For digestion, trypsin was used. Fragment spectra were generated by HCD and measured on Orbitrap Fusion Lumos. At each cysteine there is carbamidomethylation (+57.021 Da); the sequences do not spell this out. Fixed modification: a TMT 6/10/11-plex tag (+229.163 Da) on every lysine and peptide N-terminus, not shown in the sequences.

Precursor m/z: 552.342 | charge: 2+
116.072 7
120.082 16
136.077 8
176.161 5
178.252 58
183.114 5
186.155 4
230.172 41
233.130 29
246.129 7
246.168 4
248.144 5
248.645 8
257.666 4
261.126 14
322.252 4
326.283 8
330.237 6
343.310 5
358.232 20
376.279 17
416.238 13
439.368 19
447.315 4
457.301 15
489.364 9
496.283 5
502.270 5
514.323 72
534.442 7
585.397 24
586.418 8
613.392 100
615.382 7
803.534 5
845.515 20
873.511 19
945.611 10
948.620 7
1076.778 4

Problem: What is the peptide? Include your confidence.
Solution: QVGVPYIV
Chance of being right: 0.95

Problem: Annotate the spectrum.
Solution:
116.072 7 n/a
120.082 16 n/a
136.077 8 imm Y
176.161 5 n/a
178.252 58 n/a
183.114 5 n/a
186.155 4 n/a
230.172 41 cleaved tag
233.130 29 n/a
246.129 7 n/a
246.168 4 n/a
248.144 5 n/a
248.645 8 n/a
257.666 4 n/a
261.126 14 n/a
322.252 4 n/a
326.283 8 n/a
330.237 6 a1
343.310 5 n/a
358.232 20 b1
376.279 17 n/a
416.238 13 n/a
439.368 19 n/a
447.315 4 n/a
457.301 15 b2
489.364 9 n/a
496.283 5 n/a
502.270 5 n/a
514.323 72 b3
534.442 7 n/a
585.397 24 a4
586.418 8 n/a
613.392 100 b4
615.382 7 n/a
803.534 5 n/a
845.515 20 a6
873.511 19 b6
945.611 10 n/a
948.620 7 n/a
1076.778 4 n/a

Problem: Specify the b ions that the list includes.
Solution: b1, b2, b3, b4 and b6.

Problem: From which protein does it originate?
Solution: Elongation factor Tu (tuf, B8G1W4), residues 125 to 132.

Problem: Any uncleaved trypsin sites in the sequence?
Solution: Count: 0.